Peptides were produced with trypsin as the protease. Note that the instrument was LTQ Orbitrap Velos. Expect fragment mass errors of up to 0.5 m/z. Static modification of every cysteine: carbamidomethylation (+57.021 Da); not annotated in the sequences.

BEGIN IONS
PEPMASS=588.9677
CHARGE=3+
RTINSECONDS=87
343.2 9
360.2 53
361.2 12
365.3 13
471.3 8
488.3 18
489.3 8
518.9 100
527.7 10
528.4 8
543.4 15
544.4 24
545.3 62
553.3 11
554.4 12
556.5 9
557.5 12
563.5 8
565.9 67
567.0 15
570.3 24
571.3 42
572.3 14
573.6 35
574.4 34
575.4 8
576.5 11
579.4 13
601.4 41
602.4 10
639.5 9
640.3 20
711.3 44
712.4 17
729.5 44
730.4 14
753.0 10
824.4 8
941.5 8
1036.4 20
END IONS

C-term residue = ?
K (lysine).

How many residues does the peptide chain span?
15 residues.

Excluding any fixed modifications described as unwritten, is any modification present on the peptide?
The answer is no.

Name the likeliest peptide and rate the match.
LFNLIQPDIACFGEK
How sure: high

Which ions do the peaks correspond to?
640.3,y5+
711.3,y6+
824.4,y7+
1036.4,y9+
518.9,y9++
639.5,y11++
753.0,y13++
488.3,b4+
601.4,b5+
729.5,b6+
941.5,b8+
527.7,b9++
563.5,b10++
554.4,b10-H2O++
489.3,b4+ isotope
602.4,b5+ isotope
730.4,b6+ isotope

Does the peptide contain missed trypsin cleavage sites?
No, none.

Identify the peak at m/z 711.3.
At m/z 711.3 the ion is y6+, which denotes the last 6 residues (ACFGEK), charge 1+.

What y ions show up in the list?
y5, y6, y7, y9, y11 and y13.